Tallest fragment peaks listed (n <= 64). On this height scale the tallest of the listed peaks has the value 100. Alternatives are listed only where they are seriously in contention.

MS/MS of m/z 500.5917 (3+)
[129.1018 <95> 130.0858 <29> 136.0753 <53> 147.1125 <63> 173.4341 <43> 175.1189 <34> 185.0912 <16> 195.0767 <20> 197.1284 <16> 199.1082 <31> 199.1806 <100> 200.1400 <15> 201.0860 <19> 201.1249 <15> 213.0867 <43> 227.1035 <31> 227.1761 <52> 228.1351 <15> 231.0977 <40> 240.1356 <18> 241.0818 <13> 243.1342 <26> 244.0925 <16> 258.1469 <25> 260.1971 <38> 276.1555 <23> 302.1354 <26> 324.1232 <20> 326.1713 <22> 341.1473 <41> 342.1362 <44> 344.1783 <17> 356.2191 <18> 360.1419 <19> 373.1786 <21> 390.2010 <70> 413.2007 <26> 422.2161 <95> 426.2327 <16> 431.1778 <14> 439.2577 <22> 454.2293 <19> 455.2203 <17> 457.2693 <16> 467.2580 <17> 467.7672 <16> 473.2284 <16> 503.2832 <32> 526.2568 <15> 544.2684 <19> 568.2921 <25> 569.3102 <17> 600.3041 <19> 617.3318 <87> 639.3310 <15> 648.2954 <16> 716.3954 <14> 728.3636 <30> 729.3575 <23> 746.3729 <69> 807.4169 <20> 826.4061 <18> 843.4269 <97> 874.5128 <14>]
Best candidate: LIETEAPENINEK
Chance of being right: 0.99
Formula: C64H106N16O25
Mass error: +1.2 ppm
Matched intensity: 70%
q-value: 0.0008
Protein match: Tetratricopeptide repeat protein (HMPREF0397_0107, D5RA72)
Residues: 137-149
Residues whose order the peaks leave open: E5-A6
Assignments: a2 at 199.1806 | y7 at 843.4269 | y1-H2O at 129.1018 | y7(2+) at 422.2161 | y5 at 617.3318 | y3 at 390.2010 | y6 at 746.3729 | y1 at 147.1125 | b2 at 227.1761 | internal ET-H2O at 213.0867 | internal PEN at 341.1473 | internal ET at 231.0977 | y4 at 503.2832 | internal PE-CO at 199.1082 | internal PE at 227.1035 | y6-H2O at 728.3636 | y1-NH3 at 130.0858 | internal IE at 243.1342 | internal TEA at 302.1354 | y2-H2O at 258.1469 | b5-H2O at 568.2921 | y2 at 276.1555 | b4-H2O at 439.2577 | y3-NH3 at 373.1786 | internal ETE at 360.1419 | y5-NH3 at 600.3041 | internal PENI at 454.2293 | internal EA at 201.0860 | b3 at 356.2191 | y7-NH3 at 826.4061 | internal IETE at 473.2284 | internal EN at 244.0925 | b4 at 457.2693 | b6-H2O at 639.3310 | internal NI-CO at 200.1400 | internal NI at 228.1351 | internal ETEA at 431.1778

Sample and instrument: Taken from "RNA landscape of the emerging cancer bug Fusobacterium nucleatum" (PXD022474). This sample is of Fusobacterium nucleatum subsp. nucleatum ATCC 23726 origin. Sample conditions: strain: ATCC 23726. The protease used was trypsin. The instrument was Orbitrap Fusion, and the fragmentation method was HCD.